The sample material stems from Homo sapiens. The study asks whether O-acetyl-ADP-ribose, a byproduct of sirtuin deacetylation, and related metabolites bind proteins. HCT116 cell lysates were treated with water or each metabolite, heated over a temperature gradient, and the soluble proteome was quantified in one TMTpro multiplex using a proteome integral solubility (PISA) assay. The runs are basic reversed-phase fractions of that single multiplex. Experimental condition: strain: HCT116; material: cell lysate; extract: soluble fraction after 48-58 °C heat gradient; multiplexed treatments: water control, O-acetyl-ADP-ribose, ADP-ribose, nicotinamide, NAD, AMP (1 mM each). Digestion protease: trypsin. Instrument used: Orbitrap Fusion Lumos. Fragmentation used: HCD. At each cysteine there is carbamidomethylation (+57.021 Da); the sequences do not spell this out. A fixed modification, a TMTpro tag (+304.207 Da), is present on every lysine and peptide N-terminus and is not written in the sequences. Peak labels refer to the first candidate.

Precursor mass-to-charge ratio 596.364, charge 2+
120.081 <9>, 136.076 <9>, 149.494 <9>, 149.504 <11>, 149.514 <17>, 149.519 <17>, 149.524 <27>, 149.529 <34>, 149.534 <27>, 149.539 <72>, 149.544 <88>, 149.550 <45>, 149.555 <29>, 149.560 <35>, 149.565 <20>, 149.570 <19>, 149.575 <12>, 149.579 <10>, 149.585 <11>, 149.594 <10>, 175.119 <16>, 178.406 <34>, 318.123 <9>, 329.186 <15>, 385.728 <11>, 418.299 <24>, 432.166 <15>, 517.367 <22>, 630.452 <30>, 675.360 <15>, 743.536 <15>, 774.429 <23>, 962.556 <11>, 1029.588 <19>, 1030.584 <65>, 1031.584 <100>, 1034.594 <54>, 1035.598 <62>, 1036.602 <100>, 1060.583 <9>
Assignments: 630.452 = b_3; 418.299 = b_1; 774.429 = y_7; 517.367 = b_2; 175.119 = y_1; 675.360 = y_6; 432.166 = y_4-NH3; 743.536 = b_4; 318.123 = y_2-NH3
Leading candidate: LVLIGGCR [good, 90%]
Elemental formula: C46[13C]7H95N13[15N]2O13S; Calculated monoisotopic mass: 1190.7130 Da; Explained intensity: 15%; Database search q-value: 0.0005; Protein match: GDP-Man:Man(3)GlcNAc(2)-PP-Dol alpha-1,2-mannosyltransferase (ALG11, Q2TAA5); Protein's organism: Homo sapiens; Measured neutral mass: 1190.713 Da